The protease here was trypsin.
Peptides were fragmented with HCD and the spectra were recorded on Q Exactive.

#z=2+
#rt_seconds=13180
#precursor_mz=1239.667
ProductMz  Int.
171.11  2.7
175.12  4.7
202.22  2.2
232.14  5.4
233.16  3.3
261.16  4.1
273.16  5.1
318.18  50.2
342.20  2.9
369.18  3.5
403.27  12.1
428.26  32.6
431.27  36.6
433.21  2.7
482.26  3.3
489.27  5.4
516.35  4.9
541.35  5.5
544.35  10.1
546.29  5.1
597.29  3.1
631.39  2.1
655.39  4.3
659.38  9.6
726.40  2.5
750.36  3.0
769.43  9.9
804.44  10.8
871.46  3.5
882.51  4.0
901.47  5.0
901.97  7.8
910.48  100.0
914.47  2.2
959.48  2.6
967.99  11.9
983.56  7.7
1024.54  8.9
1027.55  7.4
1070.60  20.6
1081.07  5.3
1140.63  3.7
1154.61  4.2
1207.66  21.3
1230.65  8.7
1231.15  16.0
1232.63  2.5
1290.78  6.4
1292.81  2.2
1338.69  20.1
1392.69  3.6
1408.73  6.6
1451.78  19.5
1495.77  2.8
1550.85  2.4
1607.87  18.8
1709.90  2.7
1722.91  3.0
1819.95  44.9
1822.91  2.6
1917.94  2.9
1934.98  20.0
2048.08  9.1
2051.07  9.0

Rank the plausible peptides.
GLFIIDPDGVIMHSTINNLPVGR, 99%

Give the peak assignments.
171.11 [b2], 175.12 [y1], 232.14 [y2], 233.16 [LF-CO internal], 261.16 [LF internal], 318.18 [b3], 342.20 [IID internal], 369.18 [PDGV internal], 403.27 [a4], 428.26 [y4], 431.27 [b4], 482.26 [PDGVI internal], 489.27 [FIID internal], 516.35 [a5], 541.35 [y5], 544.35 [b5], 631.39 [a6], 655.39 [y6], 659.38 [b6], 726.40 [y13^2+], 769.43 [y7], 804.44 [y15^2+], 871.46 [b8], 882.51 [y8], 901.47 [y17-H2O^2+], 901.97 [y17-NH3^2+], 910.48 [y17^2+], 959.48 [y18-NH3^2+], 967.99 [y18^2+], 983.56 [y9], 1024.54 [y19^2+], 1027.55 [b10], 1070.60 [y10], 1081.07 [y20^2+], 1140.63 [b11], 1154.61 [y21^2+], 1207.66 [y11], 1230.65 [parent-H2O^2+], 1231.15 [parent-NH3^2+], 1338.69 [y12], 1408.73 [b13], 1451.78 [y13], 1495.77 [b14], 1550.85 [y14], 1607.87 [y15], 1709.90 [b16], 1722.91 [y16], 1819.95 [y17], 1917.94 [y18-NH3], 1934.98 [y18], 2048.08 [y19], 2051.07 [b19]

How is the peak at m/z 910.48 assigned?
m/z: 910.48 | Ion: y17^2+ | Description: the last 17 residues (PDGVIMHSTINNLPVGR), charge 2+

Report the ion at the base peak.
The peak at m/z 910.48 is the ion y17^2+, which here means the last 17 residues (PDGVIMHSTINNLPVGR), charge 2+.

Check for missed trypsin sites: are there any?
No.